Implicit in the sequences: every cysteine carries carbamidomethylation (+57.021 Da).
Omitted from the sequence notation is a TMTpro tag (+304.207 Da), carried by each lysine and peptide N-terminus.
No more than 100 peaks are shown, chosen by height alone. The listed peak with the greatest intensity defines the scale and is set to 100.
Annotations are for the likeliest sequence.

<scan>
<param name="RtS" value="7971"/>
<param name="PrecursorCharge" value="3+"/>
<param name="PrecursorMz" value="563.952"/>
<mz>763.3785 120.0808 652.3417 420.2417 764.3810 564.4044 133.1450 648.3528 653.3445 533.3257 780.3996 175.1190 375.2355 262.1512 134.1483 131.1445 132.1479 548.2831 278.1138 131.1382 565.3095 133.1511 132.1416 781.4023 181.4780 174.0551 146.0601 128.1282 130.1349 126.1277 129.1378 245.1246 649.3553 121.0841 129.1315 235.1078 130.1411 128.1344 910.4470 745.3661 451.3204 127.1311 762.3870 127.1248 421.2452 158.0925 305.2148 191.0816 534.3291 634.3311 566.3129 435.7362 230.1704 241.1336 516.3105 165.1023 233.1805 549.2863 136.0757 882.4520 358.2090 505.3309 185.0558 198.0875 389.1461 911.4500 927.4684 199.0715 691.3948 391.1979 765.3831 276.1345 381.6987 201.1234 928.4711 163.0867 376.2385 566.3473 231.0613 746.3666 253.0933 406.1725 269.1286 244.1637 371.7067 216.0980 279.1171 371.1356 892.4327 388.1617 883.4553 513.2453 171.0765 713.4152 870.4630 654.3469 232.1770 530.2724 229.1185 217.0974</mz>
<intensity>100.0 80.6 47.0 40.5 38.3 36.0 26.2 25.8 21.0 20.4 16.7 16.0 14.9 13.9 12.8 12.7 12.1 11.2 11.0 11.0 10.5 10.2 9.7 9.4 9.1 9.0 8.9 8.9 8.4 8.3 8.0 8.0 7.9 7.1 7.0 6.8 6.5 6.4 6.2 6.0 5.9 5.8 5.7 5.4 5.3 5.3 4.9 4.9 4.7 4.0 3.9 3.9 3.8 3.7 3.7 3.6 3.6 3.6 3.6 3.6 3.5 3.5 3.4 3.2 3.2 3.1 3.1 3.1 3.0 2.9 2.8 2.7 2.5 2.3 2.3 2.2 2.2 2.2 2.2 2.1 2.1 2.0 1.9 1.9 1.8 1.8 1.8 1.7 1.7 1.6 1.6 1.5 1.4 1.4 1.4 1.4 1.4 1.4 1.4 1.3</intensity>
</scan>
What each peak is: {"175.1190": "y1", "262.1512": "y2", "375.2355": "y3", "652.3417": "y5", "780.3996": "y6", "927.4684": "y7", "420.2417": "b1", "533.3257": "b2", "648.3528": "b3", "763.3785": "b4", "910.4470": "b5", "158.0925": "y1-NH3", "245.1246": "y2-NH3", "358.2090": "y3-NH3", "548.2831": "y4-NH3", "634.3311": "y5-H2O", "762.3870": "y6-H2O", "381.6987": "y6-H2O 2+", "745.3661": "b4-H2O", "892.4327": "b5-H2O", "505.3309": "a2", "882.4520": "a5", "198.0875": "internal QS-H2O", "201.1234": "internal LS", "216.0980": "internal QS", "229.1185": "internal LD", "231.0613": "internal DD", "276.1345": "internal FQ", "278.1138": "internal SW[Trp->Kynurenin]", "388.1617": "internal QSW[Trp->Kynurenin]-H2O", "391.1979": "internal SW[Trp->Kynurenin]L", "406.1725": "internal QSW[Trp->Kynurenin]", "120.0808": "imm F", "305.2148": "whole tag", "126.1277": "reporter", "127.1248": "reporter", "127.1311": "reporter", "128.1282": "reporter", "128.1344": "reporter", "129.1315": "reporter", "129.1378": "reporter", "130.1349": "reporter", "130.1411": "reporter", "131.1382": "reporter", "131.1445": "reporter", "132.1416": "reporter", "132.1479": "reporter", "133.1450": "reporter", "133.1511": "reporter", "134.1483": "reporter", "121.0841": "imm F M+1", "279.1171": "internal SW[Trp->Kynurenin] M+1", "376.2385": "y3 M+1", "421.2452": "b1 M+1", "534.3291": "b2 M+1", "549.2863": "y4-NH3 M+1", "649.3553": "b3 M+1", "653.3445": "y5 M+1", "654.3469": "y5 M+2", "746.3666": "b4-H2O M+1", "764.3810": "b4 M+1", "765.3831": "b4 M+2", "781.4023": "y6 M+1", "883.4553": "a5 M+1", "911.4500": "b5 M+1", "928.4711": "y7 M+1"}
Potential peptides: {"DLDDFQSW[Trp->Kynurenin]LSR": 0.90}
Elemental formula: C68[13C]7H113N17[15N]2O25
Bonds covered: 9 of 10
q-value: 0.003
Order taken from the database: S7-W8

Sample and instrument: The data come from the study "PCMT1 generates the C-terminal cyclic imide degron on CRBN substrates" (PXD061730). Species listed for the study: Homo sapiens and Mus musculus. Experimental condition: run type: fraction series; material: hippocampus; tmt channels: wild type and Crbn knockout mice (4 each); fraction: 10. Protease: trypsin. The measurements used Orbitrap Eclipse as the mass spectrometer and HCD for fragmentation.